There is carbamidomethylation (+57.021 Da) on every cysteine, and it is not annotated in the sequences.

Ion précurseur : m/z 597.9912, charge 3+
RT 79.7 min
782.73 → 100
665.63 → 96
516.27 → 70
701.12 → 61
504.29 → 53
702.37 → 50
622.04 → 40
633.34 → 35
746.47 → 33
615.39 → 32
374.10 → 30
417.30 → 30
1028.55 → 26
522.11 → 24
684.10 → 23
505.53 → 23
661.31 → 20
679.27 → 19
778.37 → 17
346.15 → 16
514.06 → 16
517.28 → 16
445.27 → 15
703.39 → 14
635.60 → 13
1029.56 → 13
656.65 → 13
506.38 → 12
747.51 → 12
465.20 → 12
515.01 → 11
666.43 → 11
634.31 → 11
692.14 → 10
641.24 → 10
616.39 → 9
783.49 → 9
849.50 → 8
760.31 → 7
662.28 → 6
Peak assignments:
mz,ion
504.29,y4
633.34,y5
746.47,y6
622.04,y11^2+
665.63,y12^2+
701.12,y13^2+
782.73,y14^2+
692.14,y13-H2O^2+
445.27,b4-H2O
1028.55,b10-H2O
374.10,b3-H2O or y6^2+
634.31,y5 13C
747.51,y6 13C
1029.56,b10-H2O 13C
Possible identities:
  EVYASAKPTVLEPIM(ox)K (0.99)
Theoretical neutral mass: 1790.9488 Da | Precursor mass error: +1.6 ppm | Intensity explained: 52% | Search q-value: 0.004 | Protein match: Elongation factor G 2 (fusA2, Q6MP77) | Protein positions: 594-609 | Organism: Bdellovibrio bacteriovorus

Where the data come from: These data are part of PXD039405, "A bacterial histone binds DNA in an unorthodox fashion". Conditions of this sample: organism: Bdellovibrio bacteriovorus; material: cells; extract: sucrose gradient top fraction (soluble cytosolic proteins); method: LTQ Orbitrap Velos, CID, 120 min stepped gradient. Protease for the digest: trypsin. Method used for fragmentation: CID. The fragment scans are low resolution (about ±0.5 m/z).